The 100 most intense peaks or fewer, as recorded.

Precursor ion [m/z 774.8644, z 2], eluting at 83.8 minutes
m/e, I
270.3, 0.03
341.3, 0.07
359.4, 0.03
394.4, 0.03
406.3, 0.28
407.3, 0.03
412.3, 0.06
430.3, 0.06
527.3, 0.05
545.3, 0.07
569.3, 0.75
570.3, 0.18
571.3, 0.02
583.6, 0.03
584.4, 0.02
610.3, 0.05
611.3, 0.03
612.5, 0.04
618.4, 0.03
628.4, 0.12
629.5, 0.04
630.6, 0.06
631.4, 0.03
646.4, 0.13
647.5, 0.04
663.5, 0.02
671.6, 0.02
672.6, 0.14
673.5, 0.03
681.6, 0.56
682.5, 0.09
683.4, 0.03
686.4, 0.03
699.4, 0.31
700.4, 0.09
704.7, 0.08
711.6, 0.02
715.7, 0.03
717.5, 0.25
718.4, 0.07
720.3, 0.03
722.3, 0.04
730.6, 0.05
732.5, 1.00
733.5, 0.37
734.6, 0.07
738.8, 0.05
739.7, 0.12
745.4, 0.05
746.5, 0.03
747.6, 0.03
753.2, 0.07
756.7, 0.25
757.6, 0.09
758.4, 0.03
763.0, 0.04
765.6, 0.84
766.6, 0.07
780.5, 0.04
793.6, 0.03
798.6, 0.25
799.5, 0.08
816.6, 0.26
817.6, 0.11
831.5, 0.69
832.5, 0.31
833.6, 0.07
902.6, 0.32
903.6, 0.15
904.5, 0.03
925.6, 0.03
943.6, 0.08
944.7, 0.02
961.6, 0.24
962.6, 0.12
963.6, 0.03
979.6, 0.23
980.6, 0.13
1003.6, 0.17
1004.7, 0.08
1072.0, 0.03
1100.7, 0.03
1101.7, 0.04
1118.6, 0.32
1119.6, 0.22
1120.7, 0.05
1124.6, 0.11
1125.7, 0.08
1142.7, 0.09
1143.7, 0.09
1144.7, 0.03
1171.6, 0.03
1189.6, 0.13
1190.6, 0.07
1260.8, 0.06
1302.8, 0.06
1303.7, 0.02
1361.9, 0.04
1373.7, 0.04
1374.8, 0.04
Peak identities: no ion series assigned
Ranking: no reliable match
Neutral mass: 1547.714 Da

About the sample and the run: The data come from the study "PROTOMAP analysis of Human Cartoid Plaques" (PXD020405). Sample from Homo sapiens. The digest was prepared with trypsin. Ion dissociation was performed by CID. Low-resolution MS/MS; allow 0.5 m/z on fragment masses.